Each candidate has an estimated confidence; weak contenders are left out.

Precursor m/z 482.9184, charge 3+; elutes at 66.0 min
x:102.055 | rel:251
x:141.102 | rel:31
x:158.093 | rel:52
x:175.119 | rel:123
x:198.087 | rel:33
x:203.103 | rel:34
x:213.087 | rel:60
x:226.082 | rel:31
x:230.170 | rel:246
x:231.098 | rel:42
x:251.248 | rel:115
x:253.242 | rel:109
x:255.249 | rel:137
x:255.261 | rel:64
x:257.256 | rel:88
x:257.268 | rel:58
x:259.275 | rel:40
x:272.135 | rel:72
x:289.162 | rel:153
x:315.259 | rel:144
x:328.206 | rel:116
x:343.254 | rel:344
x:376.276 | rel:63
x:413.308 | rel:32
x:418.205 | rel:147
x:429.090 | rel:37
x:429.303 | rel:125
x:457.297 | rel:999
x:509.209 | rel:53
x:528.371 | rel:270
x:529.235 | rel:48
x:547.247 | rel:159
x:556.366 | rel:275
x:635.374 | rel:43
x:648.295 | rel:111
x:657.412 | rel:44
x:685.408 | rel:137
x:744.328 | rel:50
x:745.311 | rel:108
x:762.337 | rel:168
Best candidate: [TMT6plex]-INVENTEENR, 99%
Monoisotopic mass: 1445.7313 Da
Error: +1.4 ppm
Intensity explained: 80%
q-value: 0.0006
Observed mass: 1445.733 Da
Order not fixed by the main ion series: none
Peak assignments:
E immonium: 102.055
y(1)-NH3: 158.093
y(1): 175.119
internal-TE-CO: 203.103
internal-TE-H2O: 213.087
cleaved tag: 230.170
internal-TE: 231.098
y(2)-NH3: 272.135
y(2): 289.162
a(1): 315.259
b(1): 343.254
y(3): 418.205
a(2): 429.303
b(2): 457.297
a(3): 528.371
y(4)-H2O: 529.235
y(4): 547.247
b(3): 556.366
y(5): 648.295
a(4): 657.412
b(4): 685.408
y(6)-H2O: 744.328
y(6)-NH3: 745.311
y(6): 762.337

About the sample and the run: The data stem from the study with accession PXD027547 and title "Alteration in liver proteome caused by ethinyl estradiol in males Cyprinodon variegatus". Sample from Cyprinodon variegatus. Sample details: run type: fraction series; material: liver; sex: male; TMT mix: 5 ethinyl estradiol 100 ng/L pools and 5 solvent control (DMSO) pools; time: 7 days exposure. The digestion used trypsin. Tandem mass spectra were obtained on LTQ Orbitrap Elite.